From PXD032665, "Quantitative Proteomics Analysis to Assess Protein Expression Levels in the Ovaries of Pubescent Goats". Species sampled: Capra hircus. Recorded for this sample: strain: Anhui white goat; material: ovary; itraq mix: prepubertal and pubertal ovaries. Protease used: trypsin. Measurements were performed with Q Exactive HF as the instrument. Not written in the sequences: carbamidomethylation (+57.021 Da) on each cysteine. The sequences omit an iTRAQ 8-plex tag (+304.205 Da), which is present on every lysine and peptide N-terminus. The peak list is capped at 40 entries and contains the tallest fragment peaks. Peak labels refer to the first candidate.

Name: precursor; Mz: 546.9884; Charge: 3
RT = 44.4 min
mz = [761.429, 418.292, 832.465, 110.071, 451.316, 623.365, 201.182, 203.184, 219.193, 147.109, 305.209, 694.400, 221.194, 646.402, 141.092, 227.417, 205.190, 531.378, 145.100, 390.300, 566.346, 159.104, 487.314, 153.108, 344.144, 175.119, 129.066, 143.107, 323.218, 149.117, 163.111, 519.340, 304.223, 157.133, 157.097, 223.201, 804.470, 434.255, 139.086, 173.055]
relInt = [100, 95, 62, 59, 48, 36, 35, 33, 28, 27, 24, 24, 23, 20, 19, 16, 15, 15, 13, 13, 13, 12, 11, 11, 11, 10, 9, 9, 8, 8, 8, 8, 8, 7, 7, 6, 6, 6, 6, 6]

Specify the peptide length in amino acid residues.
The peptide has 10 residues.

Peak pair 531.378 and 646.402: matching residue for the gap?
With a residue mass of 115.027, aspartate (D) matches the gap of 115.024.

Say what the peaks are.
y1 451.32
y2 566.35
y3 623.37
y4 694.40
b1 418.29
b2 531.38
b3 646.40
b4 761.43
b5 832.47
a1 390.30
a5 804.47
int AG 129.07
int GD 173.06
int LDD 344.14
tag ion 305.21

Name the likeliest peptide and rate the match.
1. LLDDAIAGDK: 99%

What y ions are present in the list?
y1, y2, y3 and y4.

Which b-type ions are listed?
b1, b2, b3, b4 and b5.

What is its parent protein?
Glyoxalase domain-containing protein 4 (A0A8C2RK74), residues 282 to 291.

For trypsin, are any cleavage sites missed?
None.